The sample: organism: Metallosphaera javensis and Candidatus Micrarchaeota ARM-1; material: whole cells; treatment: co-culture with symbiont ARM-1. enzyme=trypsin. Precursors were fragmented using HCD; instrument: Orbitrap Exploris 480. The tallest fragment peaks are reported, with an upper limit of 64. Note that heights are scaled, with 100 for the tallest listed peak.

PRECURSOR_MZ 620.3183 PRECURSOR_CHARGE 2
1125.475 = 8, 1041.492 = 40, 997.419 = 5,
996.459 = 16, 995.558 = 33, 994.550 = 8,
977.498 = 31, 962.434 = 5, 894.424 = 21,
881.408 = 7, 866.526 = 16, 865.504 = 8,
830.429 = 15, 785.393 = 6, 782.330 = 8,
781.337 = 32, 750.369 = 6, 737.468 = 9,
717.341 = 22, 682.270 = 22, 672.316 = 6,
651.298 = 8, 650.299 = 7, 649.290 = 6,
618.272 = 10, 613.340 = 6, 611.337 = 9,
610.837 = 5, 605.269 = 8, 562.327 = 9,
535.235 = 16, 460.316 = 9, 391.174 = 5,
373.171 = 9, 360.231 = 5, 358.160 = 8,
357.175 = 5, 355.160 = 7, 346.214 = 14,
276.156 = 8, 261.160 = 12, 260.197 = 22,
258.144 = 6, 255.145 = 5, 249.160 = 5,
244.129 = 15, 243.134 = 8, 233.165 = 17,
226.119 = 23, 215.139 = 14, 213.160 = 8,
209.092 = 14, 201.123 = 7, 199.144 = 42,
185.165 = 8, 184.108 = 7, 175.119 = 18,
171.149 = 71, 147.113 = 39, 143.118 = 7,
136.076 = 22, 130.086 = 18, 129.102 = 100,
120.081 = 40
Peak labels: 147.113: y1 | 276.156: y2 | 535.235: y5 | 682.270: y6 | 781.337: y7 | 391.174: y7^2 | 894.424: y8 | 1041.492: y9 | 199.144: b2 | 346.214: b3 | 129.102: y1-H2O | 130.086: y1-NH3 | 258.144: y2-H2O | 373.171: y3-H2O | 618.272: y6-CH4SO | 717.341: y7-CH4SO | 830.429: y8-CH4SO | 977.498: y9-CH4SO | 171.149: a2 | 360.231: internal VFL | 120.081: imm. F
Sequence: VVFLVM[Oxidation]SGDEK (0.99)
Explained intensity: 56%
Backbone bonds with an ion: 7 of 10
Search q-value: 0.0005